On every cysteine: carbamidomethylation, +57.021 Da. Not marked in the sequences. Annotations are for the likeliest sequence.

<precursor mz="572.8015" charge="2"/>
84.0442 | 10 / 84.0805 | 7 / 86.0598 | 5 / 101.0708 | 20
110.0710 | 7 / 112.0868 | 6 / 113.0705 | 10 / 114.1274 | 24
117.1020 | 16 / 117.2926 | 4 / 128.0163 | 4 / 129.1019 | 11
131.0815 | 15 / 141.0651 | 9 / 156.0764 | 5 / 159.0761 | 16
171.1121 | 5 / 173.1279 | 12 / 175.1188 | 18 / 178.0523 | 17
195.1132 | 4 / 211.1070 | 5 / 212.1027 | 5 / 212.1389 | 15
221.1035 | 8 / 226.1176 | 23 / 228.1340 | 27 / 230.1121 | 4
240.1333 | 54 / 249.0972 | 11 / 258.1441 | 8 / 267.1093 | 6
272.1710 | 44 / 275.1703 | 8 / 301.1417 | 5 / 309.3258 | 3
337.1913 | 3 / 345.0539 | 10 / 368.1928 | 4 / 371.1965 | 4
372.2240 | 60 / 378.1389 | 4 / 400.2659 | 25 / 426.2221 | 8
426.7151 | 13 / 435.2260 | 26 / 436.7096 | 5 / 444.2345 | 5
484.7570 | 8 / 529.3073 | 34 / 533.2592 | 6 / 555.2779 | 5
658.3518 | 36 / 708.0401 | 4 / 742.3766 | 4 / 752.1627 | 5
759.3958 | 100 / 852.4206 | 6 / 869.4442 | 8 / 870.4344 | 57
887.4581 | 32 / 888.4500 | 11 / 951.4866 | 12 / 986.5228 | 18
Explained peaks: y1 +R (175.1188), y2 +P (272.1710), y3 +K (400.2659), y4 +E (529.3073), y5 +E (658.3518), y6 +T (759.3958), y7 +Q (887.4581), y7 2+ (444.2345), y8 +V (986.5228), b2 +GT (159.0761), b3 +V (258.1441), y6-NH3 (742.3766), y6-H2O 2+ (371.1965), y7-H2O (869.4442), y7-NH3 (870.4344), y7-H2O 2+ (435.2260), y8-H2O 2+ (484.7570), b2-H2O (141.0651), b3-H2O (240.1333), b4-H2O (368.1928), a2 (131.0815), internal-QT-H2O (212.1027), internal-VQ (228.1340), internal-QT (230.1121), E-H2O immonium (84.0442), K-NH3 immonium (84.0805), Q immonium (101.0708), R-NH3 immonium (112.0868)
Sequence: GTVQTEEKPR
Confidence in the match: confident, 99%
Chemical formula: C47H81N15O18
Theoretical neutral mass: 1143.5884 Da
Precursor error: +0.0 ppm
Intensity explained: 63%
Protein's organism: Mus musculus
Neutral mass: 1143.588 Da
Residues the ladder does not order: G1-T2

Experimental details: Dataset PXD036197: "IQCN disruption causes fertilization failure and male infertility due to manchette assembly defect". Sample organism: Mus musculus. Sample conditions: strain: C57BL/6J; material: testis; time: 8 weeks of age; extract: calmodulin immunoprecipitation eluate. Digest: trypsin. Source instrument: Q Exactive HF. Charge deconvolution was applied to those fragments whose charge was readable.